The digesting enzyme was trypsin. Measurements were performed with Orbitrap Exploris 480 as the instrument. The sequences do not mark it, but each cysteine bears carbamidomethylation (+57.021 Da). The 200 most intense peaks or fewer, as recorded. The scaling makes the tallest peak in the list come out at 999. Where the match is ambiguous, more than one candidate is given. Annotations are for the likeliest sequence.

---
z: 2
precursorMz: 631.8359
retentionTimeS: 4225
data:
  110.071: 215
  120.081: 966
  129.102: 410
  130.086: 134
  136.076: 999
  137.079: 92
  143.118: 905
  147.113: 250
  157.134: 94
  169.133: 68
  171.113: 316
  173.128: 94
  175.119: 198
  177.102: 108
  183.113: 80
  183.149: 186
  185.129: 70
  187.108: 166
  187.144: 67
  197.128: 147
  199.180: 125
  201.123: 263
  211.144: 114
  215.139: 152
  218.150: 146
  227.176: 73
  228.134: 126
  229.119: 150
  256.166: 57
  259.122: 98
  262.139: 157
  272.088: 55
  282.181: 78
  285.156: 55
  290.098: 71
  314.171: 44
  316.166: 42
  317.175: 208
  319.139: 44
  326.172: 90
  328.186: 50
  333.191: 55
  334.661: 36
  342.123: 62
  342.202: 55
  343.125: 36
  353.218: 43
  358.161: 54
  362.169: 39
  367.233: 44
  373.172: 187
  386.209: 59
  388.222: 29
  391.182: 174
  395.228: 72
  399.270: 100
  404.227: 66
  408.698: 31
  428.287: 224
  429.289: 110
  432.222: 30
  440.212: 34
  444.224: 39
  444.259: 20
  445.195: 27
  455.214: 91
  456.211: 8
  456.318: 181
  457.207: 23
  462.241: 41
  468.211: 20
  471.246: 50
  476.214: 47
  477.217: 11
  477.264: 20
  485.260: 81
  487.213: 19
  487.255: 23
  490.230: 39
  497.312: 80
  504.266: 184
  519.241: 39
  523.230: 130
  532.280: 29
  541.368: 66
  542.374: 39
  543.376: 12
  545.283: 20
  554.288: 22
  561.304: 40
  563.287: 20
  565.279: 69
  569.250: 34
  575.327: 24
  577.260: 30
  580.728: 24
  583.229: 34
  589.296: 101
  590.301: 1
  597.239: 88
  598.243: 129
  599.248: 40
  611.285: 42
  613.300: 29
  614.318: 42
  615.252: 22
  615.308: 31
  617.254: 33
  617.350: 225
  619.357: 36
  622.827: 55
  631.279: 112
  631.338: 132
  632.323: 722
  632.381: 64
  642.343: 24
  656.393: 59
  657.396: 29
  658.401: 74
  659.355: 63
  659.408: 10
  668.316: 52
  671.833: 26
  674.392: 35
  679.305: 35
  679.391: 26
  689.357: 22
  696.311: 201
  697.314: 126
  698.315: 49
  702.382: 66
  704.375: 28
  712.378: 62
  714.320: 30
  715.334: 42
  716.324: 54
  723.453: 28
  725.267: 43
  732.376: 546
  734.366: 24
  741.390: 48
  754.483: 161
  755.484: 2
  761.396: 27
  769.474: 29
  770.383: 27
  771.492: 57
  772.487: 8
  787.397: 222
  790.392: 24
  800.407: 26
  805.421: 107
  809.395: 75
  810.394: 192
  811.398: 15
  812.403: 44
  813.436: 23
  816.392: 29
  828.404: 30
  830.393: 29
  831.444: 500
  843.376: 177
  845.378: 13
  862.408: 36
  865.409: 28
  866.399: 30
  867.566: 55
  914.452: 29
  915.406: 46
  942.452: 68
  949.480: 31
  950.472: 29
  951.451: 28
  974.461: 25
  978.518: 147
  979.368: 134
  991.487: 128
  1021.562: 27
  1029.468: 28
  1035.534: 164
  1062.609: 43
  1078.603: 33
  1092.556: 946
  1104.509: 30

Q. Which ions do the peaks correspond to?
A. y1 147.113, y2 262.139, y3 391.182, y4 504.266, y5 617.350, y6 732.376, y7 831.444, y8 978.518, y9 1035.534, y10 1092.556, b2 171.113, b3 228.134, b4 285.156, b5 432.222, y1-H2O 129.102, y1-NH3 130.086, y3-H2O 373.172, y7-H2O 813.436, b8-H2O 741.390, a2 143.118, a5 404.227, precursor-H2O^2 622.827, internal LI-CO 199.180, internal DL-CO 201.123, internal LI 227.176, internal DL 229.119, internal VDL 328.186, internal DLI 342.202, internal IED 358.161, internal FVD 362.169, internal DLIE 471.246, imm F 120.081

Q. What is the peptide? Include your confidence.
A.
1. GLGGFVDLIEDK	99%

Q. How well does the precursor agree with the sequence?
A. Since the calculated m/z is 631.8350, the error works out to +1.4 ppm.

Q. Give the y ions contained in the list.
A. y1, y2, y3, y4, y5, y6, y7, y8, y9 and y10.

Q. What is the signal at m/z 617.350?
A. The identity of the m/z 617.350 peak is y5: the last 5 residues (LIEDK), charge 1+.